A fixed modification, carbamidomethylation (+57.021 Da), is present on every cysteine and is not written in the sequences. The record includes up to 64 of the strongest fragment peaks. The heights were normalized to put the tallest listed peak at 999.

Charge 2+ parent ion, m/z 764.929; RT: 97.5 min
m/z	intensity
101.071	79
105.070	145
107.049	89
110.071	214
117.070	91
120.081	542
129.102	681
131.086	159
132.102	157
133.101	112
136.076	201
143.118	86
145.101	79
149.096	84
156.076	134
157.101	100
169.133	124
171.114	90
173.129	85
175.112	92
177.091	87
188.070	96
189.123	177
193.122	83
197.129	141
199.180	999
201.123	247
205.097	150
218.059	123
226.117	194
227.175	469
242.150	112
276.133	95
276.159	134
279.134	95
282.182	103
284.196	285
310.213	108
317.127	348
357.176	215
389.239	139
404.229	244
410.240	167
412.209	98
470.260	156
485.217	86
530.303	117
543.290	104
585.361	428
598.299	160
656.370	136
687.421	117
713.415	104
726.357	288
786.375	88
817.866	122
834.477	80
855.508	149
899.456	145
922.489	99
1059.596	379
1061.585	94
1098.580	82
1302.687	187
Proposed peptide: ILGADPQFGLIKAW
Match probability: 99%
Alternatives: -
Molecular formula: C74H113N17O18 | Cleavages seen: 9 of 13 | Protein match: Serine/threonine-protein phosphatase CPPED1 (CPPED1, Q9BRF8) | Protein positions: 36-49 | Protein's organism: Homo sapiens | Observed mass: 1527.843 Da | Residues the ladder does not order: A4-D5, P6-Q7
Explained peaks:
* 199.180 = a(2)+
* 120.081 = Imm-F
* 227.175 = b(2)+
* 1059.596 = y(9)+
* 284.196 = b(3)+
* 404.229 = y(3)+
* 357.176 = internal-LGAD
* 1302.687 = y(12)+
* 470.260 = b(5)+
* 205.097 = y(1)+
* 899.456 = b(9)+
* 530.303 = y(9)++
* 687.421 = y(6)+
* 242.150 = internal-LGA
* 543.290 = internal-PQFGL
* 276.133 = y(2)+
* 834.477 = y(7)+
* 101.071 = Imm-Q

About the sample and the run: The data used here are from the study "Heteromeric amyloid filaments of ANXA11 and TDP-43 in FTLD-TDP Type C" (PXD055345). Species sampled: Homo sapiens. Conditions of this sample: material: prefrontal cortex, sarkosyl-insoluble filament extract; clinical group: FTLD-TDP type C; extract: sarkosyl-insoluble, chymotrypsin digest; fraction: 5. The enzyme used for digestion was chymotrypsin. The mass spectrometer used was Q Exactive Plus, with HCD as the fragmentation method.